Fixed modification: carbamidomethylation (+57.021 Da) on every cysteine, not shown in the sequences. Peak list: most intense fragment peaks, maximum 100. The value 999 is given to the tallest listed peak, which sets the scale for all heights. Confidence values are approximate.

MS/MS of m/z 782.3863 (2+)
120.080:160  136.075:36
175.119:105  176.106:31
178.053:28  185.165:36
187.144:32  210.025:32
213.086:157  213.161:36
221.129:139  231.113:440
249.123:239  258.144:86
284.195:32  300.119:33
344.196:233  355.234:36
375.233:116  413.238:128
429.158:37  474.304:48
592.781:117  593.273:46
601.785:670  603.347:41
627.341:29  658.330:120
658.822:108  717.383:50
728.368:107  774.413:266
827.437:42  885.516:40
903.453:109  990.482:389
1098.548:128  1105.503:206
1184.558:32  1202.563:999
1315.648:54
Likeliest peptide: FTLPDSEGNEVSLR (0.99)
PTMs: none
Monoisotopic mass: 1562.7577 Da
Intensity explained: 83%
Cleavages seen: 11 of 13
Protein match: thioredoxin-dependent peroxiredoxin (RAM_39565, A0A9R0UD11)
Species: Amycolatopsis mediterranei
Termini: one end was not made by the enzyme
Identified fragments:
m/z 120.080: immonium F
m/z 175.119: y1
m/z 213.086: int(PD)
m/z 221.129: a2
m/z 231.113: b2-H2O
m/z 249.123: b2
m/z 300.119: int(PDS)
m/z 344.196: b3-H2O
m/z 375.233: y3
m/z 429.158: int(PDSE)
m/z 474.304: y4
m/z 592.781: y11-H2O^2+
m/z 593.273: y11-NH3^2+
m/z 601.785: y11^2+
m/z 603.347: y5
m/z 658.330: y12^2+
m/z 717.383: y6
m/z 774.413: y7
m/z 903.453: y8
m/z 990.482: y9
m/z 1105.503: y10
m/z 1184.558: y11-H2O
m/z 1202.563: y11
m/z 1315.648: y12

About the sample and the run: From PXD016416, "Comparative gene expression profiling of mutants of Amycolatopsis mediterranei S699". Source organism: Amycolatopsis mediterranei S699. The protease here was trypsin. MS instrument: Q Exactive.